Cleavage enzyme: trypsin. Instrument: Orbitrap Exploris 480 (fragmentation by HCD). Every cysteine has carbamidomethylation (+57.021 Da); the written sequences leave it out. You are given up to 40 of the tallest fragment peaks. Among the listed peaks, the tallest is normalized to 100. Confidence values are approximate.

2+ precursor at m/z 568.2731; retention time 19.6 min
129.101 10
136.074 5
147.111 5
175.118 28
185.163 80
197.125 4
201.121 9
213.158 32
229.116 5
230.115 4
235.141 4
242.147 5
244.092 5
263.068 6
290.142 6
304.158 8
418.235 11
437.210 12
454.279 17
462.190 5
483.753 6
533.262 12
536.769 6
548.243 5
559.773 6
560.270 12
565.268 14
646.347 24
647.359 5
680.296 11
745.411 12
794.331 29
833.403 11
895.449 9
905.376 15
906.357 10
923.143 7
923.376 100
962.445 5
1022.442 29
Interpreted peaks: y7 923.38, a2 185.16, b2 213.16, y6 794.33, y8 1022.44, y1 175.12, y7-H2O 905.38, y4 565.27, y3 437.21, y5 680.30, y7-NH3 906.36, internal-VE-CO 201.12, y2 290.14, internal-VE 229.12, y7(2+) 462.19, y4-NH3 548.24, internal-EN 244.09
Sequence: IVENDQFDR (near certain)
Modified residues: none; Formula: C48H74N14O18; Calculated monoisotopic mass: 1134.5306 Da; Mass error: +1.0 ppm; Share of listed intensity explained: 67%; Bonds covered: 8 of 8; Observed mass: 1134.532 Da